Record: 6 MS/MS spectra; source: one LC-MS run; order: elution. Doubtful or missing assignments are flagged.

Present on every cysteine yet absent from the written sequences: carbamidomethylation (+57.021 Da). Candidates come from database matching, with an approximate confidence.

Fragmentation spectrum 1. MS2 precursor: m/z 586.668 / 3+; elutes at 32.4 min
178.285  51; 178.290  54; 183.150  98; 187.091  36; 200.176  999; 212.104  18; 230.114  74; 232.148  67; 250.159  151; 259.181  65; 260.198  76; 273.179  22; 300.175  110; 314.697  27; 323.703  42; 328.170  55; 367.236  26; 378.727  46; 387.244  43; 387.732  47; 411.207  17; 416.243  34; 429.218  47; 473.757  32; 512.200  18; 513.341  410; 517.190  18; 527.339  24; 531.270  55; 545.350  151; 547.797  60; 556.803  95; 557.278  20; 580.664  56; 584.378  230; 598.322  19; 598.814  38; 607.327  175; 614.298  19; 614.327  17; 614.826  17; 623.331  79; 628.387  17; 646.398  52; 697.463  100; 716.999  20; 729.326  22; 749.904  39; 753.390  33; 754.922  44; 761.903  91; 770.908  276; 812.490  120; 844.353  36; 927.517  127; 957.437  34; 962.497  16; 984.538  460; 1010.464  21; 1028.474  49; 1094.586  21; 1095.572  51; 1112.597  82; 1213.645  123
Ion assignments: nothing assigned
Match: no reliable match
Precursor neutral mass: 1756.982 Da

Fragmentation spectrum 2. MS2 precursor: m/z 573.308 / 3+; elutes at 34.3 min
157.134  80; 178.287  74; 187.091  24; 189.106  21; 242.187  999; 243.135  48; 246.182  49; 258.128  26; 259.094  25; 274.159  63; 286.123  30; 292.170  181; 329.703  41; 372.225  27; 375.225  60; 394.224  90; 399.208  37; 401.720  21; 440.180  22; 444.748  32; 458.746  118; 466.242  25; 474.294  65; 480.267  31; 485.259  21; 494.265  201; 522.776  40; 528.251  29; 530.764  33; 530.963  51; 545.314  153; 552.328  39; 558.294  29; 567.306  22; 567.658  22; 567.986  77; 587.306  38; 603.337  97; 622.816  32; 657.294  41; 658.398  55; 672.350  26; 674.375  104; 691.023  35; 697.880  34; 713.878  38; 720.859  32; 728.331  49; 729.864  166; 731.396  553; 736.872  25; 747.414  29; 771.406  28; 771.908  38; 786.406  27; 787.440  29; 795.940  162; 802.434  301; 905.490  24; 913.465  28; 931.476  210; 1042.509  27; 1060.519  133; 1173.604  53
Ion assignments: nothing assigned
Match: none found
Precursor neutral mass: 1716.902 Da

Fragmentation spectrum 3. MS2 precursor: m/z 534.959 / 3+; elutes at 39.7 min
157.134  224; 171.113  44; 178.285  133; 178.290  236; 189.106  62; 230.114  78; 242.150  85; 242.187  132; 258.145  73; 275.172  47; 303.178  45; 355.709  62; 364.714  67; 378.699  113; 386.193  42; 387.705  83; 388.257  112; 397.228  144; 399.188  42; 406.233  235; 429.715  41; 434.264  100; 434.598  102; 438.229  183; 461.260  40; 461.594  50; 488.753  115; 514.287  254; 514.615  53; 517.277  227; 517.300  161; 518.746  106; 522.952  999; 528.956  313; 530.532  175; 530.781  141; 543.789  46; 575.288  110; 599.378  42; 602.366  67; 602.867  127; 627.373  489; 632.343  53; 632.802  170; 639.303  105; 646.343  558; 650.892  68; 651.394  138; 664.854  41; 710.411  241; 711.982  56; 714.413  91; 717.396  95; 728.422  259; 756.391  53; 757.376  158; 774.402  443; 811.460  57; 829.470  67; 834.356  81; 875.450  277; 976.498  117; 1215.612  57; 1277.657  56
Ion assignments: nothing assigned
Match: no confident match
Precursor neutral mass: 1601.855 Da

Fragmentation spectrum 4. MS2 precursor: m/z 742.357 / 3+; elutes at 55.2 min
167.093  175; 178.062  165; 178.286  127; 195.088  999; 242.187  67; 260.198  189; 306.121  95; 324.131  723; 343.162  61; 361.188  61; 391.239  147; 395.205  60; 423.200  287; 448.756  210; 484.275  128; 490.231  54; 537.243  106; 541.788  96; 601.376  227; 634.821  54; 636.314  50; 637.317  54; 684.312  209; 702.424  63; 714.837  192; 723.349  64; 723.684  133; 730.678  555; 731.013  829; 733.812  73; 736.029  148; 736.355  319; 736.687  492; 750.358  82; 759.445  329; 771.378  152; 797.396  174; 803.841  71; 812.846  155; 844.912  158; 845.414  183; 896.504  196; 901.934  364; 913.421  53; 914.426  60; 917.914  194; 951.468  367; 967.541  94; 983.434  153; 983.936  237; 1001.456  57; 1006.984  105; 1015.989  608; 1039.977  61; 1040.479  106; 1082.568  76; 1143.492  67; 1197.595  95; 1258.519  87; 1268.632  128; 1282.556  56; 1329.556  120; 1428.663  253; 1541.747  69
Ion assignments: 167.093 is a2; 195.088 is b2; 242.187 is y2-H2O; 260.198 is y2; 306.121 is b3-H2O; 324.131 is b3; 343.162 is int(EVN); 361.188 is int(VNF); 391.239 is y3; 395.205 is a4; 423.200 is b4; 448.756 is y8++; 484.275 is y9++; 490.231 is int(EVNF); 537.243 is b5; 541.788 is y10++; 601.376 is y5; 634.821 is y12++; 684.312 is b6; 702.424 is y6; 714.837 is y13++; 723.349 is y19+++; 723.684 is y19+++ 13C; 733.812 is b13++; 736.355 is precursor-H2O+++; 736.687 is precursor-NH3+++; 759.445 is y7; 771.378 is y14++; 797.396 is b7; 803.841 is b15-H2O++; 812.846 is b15++; 844.912 is y15++; 845.414 is y15++ 13C; 896.504 is y8; 901.934 is y16++; 917.914 is b17++; 951.468 is y17++; 967.541 is y9; 983.434 is b18++; 983.936 is b18++ 13C; 1006.984 is y18-H2O++; 1015.989 is y18++; 1039.977 is b19++; 1040.479 is b19++ 13C; 1082.568 is y10; 1143.492 is b10; 1197.595 is y11; 1258.519 is b11; 1268.632 is y12; 1329.556 is b12; 1428.663 is y13; 1541.747 is y14
Match: GHEVNFICADDAHGTPIMLK (99%)
Theoretical neutral mass: 2224.0405 Da
Cleavages seen: 18 of 19
Precursor neutral mass: 2224.049 Da
Order taken from the database: P16-I17

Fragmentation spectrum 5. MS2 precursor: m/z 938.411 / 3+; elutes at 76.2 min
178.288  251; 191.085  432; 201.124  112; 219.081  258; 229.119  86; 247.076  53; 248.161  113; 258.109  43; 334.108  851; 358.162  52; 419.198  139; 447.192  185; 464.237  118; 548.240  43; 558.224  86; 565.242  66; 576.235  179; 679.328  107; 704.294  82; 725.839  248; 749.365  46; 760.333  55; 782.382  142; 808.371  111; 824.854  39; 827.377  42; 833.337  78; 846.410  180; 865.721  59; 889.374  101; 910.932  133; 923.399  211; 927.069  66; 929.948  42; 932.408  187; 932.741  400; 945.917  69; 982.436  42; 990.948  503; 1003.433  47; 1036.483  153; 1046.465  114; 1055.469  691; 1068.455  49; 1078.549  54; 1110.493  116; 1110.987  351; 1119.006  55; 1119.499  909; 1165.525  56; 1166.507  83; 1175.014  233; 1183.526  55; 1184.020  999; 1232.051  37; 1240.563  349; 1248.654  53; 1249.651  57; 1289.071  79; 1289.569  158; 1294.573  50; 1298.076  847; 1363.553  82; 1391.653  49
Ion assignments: nothing assigned
Match: no reliable match
Precursor neutral mass: 2812.211 Da

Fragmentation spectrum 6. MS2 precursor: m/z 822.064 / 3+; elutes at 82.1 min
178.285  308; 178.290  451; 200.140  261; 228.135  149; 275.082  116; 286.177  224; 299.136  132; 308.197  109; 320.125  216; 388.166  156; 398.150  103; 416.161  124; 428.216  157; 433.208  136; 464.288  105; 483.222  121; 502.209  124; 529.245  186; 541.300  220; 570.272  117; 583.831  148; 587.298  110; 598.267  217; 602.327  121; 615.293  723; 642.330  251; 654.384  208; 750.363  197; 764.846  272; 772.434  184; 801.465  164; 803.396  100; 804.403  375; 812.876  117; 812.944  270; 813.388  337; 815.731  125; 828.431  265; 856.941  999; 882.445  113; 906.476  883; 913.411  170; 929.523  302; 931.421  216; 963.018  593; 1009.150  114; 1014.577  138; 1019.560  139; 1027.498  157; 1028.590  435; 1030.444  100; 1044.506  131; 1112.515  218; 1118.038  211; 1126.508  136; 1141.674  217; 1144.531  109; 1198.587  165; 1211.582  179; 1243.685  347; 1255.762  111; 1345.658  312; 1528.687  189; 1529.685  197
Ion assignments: nothing assigned
Match: no peptide assigned
Precursor neutral mass: 2463.170 Da

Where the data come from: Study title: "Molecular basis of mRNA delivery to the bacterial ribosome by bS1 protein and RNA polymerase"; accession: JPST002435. The specimen is from Escherichia coli. The sample: fraction: peptide SEC fraction 9. The protein sample was treated with trypsin for digestion. Instrument used: Orbitrap Fusion Lumos. Fragmentation used: HCD.